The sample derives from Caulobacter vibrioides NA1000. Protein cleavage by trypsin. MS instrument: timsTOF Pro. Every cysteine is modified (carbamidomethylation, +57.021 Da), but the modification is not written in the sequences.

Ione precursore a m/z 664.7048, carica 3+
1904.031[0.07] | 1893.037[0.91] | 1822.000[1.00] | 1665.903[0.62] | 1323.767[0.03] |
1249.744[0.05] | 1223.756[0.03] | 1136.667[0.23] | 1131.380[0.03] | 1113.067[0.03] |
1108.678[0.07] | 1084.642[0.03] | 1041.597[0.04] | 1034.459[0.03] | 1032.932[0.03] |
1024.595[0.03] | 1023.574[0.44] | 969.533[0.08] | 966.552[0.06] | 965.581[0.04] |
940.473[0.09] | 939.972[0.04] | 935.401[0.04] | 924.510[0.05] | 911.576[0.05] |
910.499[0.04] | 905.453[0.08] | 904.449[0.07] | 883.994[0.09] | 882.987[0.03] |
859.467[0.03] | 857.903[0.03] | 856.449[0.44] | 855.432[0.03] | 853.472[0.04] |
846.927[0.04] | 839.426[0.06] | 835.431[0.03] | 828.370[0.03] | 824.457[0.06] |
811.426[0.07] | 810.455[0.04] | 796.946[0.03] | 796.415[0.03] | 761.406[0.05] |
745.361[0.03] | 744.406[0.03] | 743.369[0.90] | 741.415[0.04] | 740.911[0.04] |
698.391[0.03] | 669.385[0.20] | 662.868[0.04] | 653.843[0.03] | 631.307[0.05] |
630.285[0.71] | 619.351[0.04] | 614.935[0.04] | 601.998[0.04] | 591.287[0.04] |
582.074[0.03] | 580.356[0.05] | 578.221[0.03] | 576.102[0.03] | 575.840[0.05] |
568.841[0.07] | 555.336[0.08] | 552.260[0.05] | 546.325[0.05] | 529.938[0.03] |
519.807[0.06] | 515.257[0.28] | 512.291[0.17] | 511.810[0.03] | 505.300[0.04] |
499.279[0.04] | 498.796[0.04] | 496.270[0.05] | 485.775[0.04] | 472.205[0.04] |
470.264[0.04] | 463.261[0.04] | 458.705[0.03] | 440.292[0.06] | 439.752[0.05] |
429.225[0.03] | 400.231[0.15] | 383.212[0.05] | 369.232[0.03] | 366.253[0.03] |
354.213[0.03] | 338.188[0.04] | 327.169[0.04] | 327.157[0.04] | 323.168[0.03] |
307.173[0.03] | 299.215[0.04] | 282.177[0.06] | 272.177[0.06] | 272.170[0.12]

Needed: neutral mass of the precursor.
1991.093 Da, obtained as 3 × (m/z − 1.00728).

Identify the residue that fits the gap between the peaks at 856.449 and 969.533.
The distance between the peaks is 113.084, which fits the residue mass of leucine or isoleucine (L/I), 113.084.

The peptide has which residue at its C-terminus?
Arginine [R].

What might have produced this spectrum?
VAGVWRPGSLLILDDQPR
Est. probability: 99%

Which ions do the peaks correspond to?
y2: 272.170
y3: 400.231
y4: 515.257
y5: 630.285
y6: 743.369
y7: 856.449
y8: 969.533
y14: 1665.903
y15 2+: 882.987
y16: 1822.000
y17: 1893.037
b6: 669.385
b9: 910.499
b10: 1023.574
b10 2+: 512.291
b11: 1136.667
b11 2+: 568.841
b12: 1249.744
b15 2+: 796.946
y7-NH3: 839.426
y14-H2O 2+: 824.457
int LDDQ: 472.205
int GVWR: 499.279

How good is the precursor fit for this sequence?
With a calculated m/z of 664.7057, the error comes to -1.3 ppm.

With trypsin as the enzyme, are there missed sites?
No, none.

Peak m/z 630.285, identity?
The signal at m/z 630.285 is annotated y5: the last 5 residues (DDQPR), charge 1+.